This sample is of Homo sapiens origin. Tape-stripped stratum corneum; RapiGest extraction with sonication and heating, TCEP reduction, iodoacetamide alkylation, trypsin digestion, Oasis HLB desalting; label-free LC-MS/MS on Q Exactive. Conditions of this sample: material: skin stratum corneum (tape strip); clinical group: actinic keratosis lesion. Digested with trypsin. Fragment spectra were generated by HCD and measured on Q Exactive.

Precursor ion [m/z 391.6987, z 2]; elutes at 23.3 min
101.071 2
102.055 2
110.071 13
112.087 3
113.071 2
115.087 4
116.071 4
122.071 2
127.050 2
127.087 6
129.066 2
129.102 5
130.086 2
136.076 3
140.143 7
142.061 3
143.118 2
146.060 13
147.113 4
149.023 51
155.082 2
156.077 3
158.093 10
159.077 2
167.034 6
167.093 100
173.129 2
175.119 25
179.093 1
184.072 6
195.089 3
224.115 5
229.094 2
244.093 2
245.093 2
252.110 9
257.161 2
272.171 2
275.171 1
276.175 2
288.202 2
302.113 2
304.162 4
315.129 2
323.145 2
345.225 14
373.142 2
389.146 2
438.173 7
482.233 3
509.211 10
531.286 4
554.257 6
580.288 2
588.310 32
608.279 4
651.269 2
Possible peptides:
1. H[Carbamidomethyl]GADAVR (possible)
2. [Carbamidomethyl]-HGADAVR (possible)
The fragments leave the site open.
Protein: Dermokine (DMKN, Q6E0U4)
Species: Homo sapiens
Neutral mass: 781.383 Da
Annotated peaks (top candidate): 101.071 internal GA-CO, 110.071 Imm-H, 112.087 Imm-R-NH3, 129.066 internal GA, 158.093 y1-NH3, 167.093 a1, 175.119 y1, 224.115 a2, 244.093 internal GAD, 252.110 b2, 257.161 y2-NH3, 315.129 internal GADA, 323.145 b3, 345.225 y3, 438.173 b4, 509.211 b5, 531.286 y5, 580.288 a6, 588.310 y6, 608.279 b6